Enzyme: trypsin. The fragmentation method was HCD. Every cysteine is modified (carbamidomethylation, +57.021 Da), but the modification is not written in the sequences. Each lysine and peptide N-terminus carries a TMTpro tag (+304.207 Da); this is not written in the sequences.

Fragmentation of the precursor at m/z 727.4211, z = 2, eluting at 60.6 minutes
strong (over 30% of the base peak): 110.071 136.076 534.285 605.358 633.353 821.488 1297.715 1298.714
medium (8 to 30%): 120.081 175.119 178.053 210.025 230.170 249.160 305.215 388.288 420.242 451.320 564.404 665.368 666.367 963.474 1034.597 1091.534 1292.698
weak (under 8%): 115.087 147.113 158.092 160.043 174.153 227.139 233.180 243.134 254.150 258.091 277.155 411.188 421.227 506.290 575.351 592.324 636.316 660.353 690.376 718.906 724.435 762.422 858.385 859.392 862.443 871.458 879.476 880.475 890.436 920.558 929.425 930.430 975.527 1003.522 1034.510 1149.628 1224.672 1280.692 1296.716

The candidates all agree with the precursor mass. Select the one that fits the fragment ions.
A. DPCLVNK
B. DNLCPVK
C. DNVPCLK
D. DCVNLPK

DNVPCLK, listed as C. The number of matched b and y ions is 4 for A, 6 for B, 11 for C and 4 for D.

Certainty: 0.99
Peaks accounted for:
451.320: y1
564.404: y2
724.435: y3
821.488: y4
920.558: y5
1034.597: y6
420.242: b1
534.285: b2
633.353: b3
890.436: b5
1003.522: b6
506.290: a2
605.358: a3
862.443: a5
975.527: a6
718.906: prec-NH3++
305.215: cleaved tag